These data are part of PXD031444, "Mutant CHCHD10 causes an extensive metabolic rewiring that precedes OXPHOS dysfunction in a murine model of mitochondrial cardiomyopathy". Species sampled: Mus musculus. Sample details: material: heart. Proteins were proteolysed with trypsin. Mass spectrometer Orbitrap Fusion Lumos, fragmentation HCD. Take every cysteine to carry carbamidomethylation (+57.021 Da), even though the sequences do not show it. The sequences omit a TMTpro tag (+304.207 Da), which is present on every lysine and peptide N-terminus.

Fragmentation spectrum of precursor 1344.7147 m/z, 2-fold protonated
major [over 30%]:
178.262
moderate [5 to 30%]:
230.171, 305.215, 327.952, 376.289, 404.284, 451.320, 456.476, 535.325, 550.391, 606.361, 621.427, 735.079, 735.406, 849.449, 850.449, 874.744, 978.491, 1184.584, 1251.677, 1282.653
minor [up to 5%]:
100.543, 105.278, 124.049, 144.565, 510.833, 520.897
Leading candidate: VMAENEFGVGVPTETSDAVK
Probability: 99%
Modifications: only the fixed ones | Formula: C105[13C]14H192N24[15N]4O39S | Monoisotopic mass: 2687.3973 Da | Backbone bonds with an ion: 10 of 19 | From protein: Titin (Ttn, A2ASS6) | Precursor neutral mass: 2687.415 Da | Stretches of unproven order: F7-V11, P12-D17
Labelled peaks: 451.32 y1, 550.39 y2, 621.43 y3, 1251.68 y9, 404.28 b1, 535.33 b2, 606.36 b3, 735.41 b4, 849.45 b5, 978.49 b6, 376.29 a1, 305.22 tag ion